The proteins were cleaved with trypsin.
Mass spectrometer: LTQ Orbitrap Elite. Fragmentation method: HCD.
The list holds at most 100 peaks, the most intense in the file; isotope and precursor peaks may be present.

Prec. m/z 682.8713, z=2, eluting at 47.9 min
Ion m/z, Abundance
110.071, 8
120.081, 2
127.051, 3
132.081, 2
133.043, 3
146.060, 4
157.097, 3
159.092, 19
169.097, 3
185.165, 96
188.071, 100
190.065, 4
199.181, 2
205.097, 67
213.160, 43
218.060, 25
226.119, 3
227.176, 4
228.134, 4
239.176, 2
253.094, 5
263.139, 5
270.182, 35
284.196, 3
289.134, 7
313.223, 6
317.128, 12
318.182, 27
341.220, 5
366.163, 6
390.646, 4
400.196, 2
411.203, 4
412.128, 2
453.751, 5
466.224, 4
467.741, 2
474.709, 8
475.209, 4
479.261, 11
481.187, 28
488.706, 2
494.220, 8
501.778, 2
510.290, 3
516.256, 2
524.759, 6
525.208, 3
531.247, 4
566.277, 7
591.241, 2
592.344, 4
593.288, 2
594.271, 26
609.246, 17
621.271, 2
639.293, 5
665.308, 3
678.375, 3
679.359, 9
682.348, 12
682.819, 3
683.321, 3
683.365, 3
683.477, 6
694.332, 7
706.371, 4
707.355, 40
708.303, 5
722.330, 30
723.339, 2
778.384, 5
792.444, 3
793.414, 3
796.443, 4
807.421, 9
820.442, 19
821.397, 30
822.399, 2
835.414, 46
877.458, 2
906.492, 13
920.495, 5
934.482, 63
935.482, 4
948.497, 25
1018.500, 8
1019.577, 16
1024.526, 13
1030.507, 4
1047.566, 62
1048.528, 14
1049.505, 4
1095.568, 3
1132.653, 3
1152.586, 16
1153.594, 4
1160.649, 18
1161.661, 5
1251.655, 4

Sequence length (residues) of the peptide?
12 residues in total.

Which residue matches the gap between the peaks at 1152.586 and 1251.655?
Observed difference: 99.069. Matching residue: valine (V). Residue mass: 99.068.

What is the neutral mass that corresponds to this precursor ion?
Neutral mass = 2 × (m/z − 1.00728) = 1363.728 Da.

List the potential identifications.
IVGAPMHDLLLW
Estimated probability: 0.99
Alternatives: none close

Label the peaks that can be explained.
110.071 H immonium
157.097 int. VG
159.092 W immonium
169.097 int. AP
185.165 a2
199.181 int. LL-28
205.097 y1
213.160 b2
226.119 int. GAP
227.176 int. LL
228.134 int. VGA
253.094 int. HD
270.182 b3
313.223 a4
318.182 y2
341.220 b4
411.203 b8^2
467.741 b9^2
479.261 int. HDLL
481.187 int. PMHD
594.271 int. PMHDL
678.375 a7
706.371 b7
707.355 int. PMHDLL
796.443 y6
821.397 b8
822.399 b8+i
906.492 a9
934.482 b9
935.482 b9+i
1019.577 a10
1024.526 y8
1047.566 b10
1095.568 y9
1132.653 a11
1152.586 y10
1153.594 y10+i
1160.649 b11
1161.661 b11+i
1251.655 y11

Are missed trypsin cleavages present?
It has none.

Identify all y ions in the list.
y1, y2, y6, y8, y9, y10 and y11.

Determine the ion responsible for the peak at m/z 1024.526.
That peak, m/z 1024.526, is y8: the last 8 residues (PMHDLLLW), charge 1+.

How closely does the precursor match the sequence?
The deviation from the calculated m/z of 682.8734 is -3.1 ppm.